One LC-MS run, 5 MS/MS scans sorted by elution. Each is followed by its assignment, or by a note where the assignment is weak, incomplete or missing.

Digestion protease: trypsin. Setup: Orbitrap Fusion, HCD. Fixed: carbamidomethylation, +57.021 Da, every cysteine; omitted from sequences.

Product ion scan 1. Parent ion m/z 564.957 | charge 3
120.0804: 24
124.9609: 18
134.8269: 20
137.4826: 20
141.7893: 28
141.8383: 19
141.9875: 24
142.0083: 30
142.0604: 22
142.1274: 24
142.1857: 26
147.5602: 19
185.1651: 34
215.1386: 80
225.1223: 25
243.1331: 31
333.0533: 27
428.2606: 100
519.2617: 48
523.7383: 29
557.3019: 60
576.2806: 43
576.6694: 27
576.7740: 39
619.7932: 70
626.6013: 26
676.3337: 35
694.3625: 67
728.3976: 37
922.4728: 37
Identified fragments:
428.2606 y4
557.3019 y5
694.3625 y6
922.4728 y8
519.2617 y9^2+
576.2806 y10^2+
619.7932 y11^2+
676.3337 y12^2+
243.1331 b2
225.1223 b2-H2O
215.1386 a2
Peptide call: ELVLSNN[Deamidated]DLHEPGVR
Chance of being right: 0.80
Competing matches: ELVLSN[Deamidated]NDLHEPGVR [0.20]
Measured neutral mass: 1691.849 Da

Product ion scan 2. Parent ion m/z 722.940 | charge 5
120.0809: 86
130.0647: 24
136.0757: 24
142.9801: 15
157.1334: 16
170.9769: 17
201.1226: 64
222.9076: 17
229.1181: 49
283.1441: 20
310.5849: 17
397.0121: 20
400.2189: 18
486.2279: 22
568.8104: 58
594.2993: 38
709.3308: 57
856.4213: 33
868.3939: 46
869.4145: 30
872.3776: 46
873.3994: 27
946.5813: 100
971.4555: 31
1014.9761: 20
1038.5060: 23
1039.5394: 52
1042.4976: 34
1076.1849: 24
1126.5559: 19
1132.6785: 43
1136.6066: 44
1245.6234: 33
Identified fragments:
400.2189 y4
594.2993 y6
709.3308 y7
872.3776 y8
971.4555 y9
486.2279 y9^2+
1042.4976 y10
229.1181 b2
201.1226 a2
120.0809 imm. F
136.0757 imm. Y
Peptide call: VEM[Oxidation]EDAHTAVVGIPHGLDNWSFFAVYDGHAGSR[Label:13C(6)15N(4)]
Chance of being right: 0.40
Competing matches: VEMEDAHTAVVGIPHGLDNW[Oxidation]SFFAVYDGHAGSR[Label:13C(6)15N(4)] [0.10]
Measured neutral mass: 3609.664 Da

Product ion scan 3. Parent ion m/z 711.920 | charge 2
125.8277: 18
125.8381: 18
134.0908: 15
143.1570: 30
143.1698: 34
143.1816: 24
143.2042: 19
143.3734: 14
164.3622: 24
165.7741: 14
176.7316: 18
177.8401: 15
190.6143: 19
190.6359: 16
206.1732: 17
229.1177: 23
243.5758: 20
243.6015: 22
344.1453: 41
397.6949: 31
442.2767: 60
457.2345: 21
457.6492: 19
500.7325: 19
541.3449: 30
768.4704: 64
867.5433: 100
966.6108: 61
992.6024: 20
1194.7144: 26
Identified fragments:
442.2767 y4
541.3449 y5
768.4704 y7
867.5433 y8
966.6108 y9
1194.7144 y11
229.1177 b2
344.1453 b3
457.2345 b4
Peptide call: VEDLVVNLVPLGR
Chance of being right: 0.99
Monoisotopic mass: 1421.8242 Da; Measured neutral mass: 1421.825 Da; Peptide ends: one end was not made by the enzyme

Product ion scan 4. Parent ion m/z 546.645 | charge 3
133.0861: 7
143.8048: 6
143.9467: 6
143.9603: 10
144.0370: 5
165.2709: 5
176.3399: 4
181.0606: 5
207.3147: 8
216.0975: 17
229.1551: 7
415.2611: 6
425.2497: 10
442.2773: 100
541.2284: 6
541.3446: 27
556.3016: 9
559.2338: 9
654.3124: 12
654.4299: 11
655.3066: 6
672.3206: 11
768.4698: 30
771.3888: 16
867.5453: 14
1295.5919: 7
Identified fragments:
442.2773 y4
541.3446 y5
654.4299 y6
768.4698 y7
867.5453 y8
216.0975 b2
559.2338 b5
672.3206 b6
771.3888 b7
425.2497 y4-NH3
541.2284 b5-H2O
654.3124 b6-H2O
Peptide call: SQVEDLVVNLVPLGR
Chance of being right: 0.99
Monoisotopic mass: 1636.9148 Da; Measured neutral mass: 1636.913 Da; Peptide ends: one end was not made by the enzyme

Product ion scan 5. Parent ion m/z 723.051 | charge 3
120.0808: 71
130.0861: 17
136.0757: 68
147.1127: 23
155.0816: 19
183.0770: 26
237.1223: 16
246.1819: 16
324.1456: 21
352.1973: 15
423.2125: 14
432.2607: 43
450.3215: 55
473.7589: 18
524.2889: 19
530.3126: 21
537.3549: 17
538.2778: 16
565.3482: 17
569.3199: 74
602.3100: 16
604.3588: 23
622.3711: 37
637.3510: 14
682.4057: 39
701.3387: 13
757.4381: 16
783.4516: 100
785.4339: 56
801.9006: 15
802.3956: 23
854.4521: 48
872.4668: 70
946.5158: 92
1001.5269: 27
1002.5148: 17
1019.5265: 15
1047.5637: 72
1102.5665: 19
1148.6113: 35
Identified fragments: nothing assigned
Peptide call: none found
Measured neutral mass: 2166.131 Da